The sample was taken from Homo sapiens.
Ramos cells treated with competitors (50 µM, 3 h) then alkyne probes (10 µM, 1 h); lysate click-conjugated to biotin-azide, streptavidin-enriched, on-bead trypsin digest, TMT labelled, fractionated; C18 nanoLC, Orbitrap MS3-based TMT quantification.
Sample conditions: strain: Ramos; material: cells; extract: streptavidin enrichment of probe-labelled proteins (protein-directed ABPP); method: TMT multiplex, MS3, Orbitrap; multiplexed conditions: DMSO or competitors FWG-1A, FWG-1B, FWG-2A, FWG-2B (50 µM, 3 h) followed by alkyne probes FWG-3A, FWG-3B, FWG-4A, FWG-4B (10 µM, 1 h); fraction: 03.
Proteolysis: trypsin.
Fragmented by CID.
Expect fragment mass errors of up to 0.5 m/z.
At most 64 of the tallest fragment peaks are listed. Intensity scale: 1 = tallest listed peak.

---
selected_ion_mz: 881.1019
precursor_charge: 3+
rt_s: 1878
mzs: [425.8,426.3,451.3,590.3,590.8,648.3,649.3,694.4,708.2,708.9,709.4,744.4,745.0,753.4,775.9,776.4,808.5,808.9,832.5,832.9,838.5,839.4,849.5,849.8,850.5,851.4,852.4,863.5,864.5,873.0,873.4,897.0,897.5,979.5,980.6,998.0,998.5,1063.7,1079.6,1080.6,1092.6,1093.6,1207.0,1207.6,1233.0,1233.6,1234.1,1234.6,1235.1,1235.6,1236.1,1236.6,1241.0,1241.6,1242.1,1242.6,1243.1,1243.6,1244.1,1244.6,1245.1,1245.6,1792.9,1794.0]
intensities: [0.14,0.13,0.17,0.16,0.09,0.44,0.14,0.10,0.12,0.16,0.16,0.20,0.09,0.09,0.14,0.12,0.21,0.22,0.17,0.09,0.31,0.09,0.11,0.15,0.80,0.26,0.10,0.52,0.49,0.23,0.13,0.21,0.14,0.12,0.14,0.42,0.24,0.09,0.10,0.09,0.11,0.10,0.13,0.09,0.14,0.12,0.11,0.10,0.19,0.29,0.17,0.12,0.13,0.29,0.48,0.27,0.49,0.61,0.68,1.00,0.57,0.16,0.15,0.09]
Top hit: [TMTpro]-GGNDSDELANGEVGGDRNEK[TMTpro] (90%)
Mods: a TMTpro tag on the N-terminus and a TMTpro tag on K20
Backbone bonds with an ion: 7 of 19
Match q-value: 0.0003
From protein: Transport and Golgi organization protein 1 homolog (MIA3, Q5JRA6)
Position in protein: 1427-1446
Taxon: Homo sapiens
Stretches of unproven order: G1-D4, S5-E7, A9-V13, G14-D16, N18-E19
Peaks accounted for: [(425.8, "y4^2 or b6^2"), (451.3, "y1"), (648.3, "b4"), (649.3, "b4 M+1"), (694.4, "y3"), (775.9, "y12^2"), (850.5, "y4"), (851.4, "y4 M+1"), (979.5, "b7"), (1079.6, "y7"), (1092.6, "b8")]